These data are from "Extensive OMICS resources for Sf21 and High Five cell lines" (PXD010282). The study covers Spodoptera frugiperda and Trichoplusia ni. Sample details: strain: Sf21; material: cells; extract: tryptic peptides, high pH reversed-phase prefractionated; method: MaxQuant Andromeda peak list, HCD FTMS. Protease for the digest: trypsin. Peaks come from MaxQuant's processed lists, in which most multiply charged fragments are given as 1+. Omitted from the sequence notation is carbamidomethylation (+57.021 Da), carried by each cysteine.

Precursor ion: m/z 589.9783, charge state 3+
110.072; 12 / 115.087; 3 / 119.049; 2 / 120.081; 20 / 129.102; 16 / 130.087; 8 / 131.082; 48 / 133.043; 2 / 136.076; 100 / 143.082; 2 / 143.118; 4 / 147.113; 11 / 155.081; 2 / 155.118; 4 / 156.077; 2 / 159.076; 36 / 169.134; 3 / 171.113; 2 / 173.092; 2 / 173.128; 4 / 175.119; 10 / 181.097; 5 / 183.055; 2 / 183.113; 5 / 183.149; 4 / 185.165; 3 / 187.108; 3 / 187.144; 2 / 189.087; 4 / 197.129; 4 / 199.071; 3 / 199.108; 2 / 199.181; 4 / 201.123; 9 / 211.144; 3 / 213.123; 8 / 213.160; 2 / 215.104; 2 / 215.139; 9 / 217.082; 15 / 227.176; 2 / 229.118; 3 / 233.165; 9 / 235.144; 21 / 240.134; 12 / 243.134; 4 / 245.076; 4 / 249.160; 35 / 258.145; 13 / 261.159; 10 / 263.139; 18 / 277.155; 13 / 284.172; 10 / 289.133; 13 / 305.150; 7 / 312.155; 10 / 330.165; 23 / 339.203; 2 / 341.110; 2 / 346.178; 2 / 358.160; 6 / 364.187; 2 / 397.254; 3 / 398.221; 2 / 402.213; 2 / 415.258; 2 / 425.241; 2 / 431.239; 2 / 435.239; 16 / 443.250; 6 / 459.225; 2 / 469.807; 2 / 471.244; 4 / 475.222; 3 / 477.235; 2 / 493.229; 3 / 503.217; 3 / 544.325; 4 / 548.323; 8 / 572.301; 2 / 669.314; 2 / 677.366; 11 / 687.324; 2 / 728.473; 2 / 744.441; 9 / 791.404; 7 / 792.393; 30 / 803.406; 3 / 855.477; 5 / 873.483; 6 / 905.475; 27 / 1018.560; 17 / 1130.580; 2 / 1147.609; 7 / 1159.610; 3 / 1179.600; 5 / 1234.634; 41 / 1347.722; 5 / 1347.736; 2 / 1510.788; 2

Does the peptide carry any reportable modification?
No, nothing to report.

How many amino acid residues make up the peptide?
Residues: 15.

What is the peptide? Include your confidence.
1) SAVYISELIDEICKK - secure

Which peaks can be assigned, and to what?
immonium Y at 136.076 | a2 at 131.082 | y10 at 1234.634 | b2 at 159.076 | YI-CO internal at 249.160 | y6 at 792.393 | y7 at 905.475 | ISE internal at 330.165 | VY-CO internal at 235.144 | VY internal at 263.139 | y8 at 1018.560 | y3 at 435.239 | y1-H2O at 129.102 | SE internal at 217.082 | b3 at 258.145 | YI internal at 277.155 | CK internal at 289.133 | b3-H2O at 240.134 | y1 at 147.113 | y5 at 677.366 | ISE-H2O internal at 312.155 | EL-CO internal at 215.139 | IS internal at 201.123 | y1-NH3 at 130.087 | y4 at 548.323 | y9 at 1147.609 | ISEL internal at 443.250 | IDE internal at 358.160 | y11 at 1347.722 | IS-H2O internal at 183.113 | AV-CO internal at 143.118 | SE-CO internal at 189.087 | IS-CO internal at 173.128 | DE internal at 245.076 | LI-CO internal at 199.181 | EL internal at 243.134 | ELID internal at 471.244 | YISE internal at 493.229 | ID internal at 229.118 | SE-H2O internal at 199.071 | LI internal at 227.176 | AV internal at 171.113 | YIS-H2O internal at 346.178 | YIS internal at 364.187 | immonium C(cam) at 133.043 | y9-NH3 at 1130.580 | y12 at 1510.788

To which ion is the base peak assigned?
m/z 136.076 is due to immonium Y, that is, the immonium ion of tyrosine.

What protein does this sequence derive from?
Protein seele (LOC118279620, A0A2H1VES3, Spodoptera frugiperda), residues 74 to 88.

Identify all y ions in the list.
y1, y3, y4, y5, y6, y7, y8, y9, y10, y11 and y12.

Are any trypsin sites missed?
Yes, 1; the enzyme did not cut after K14.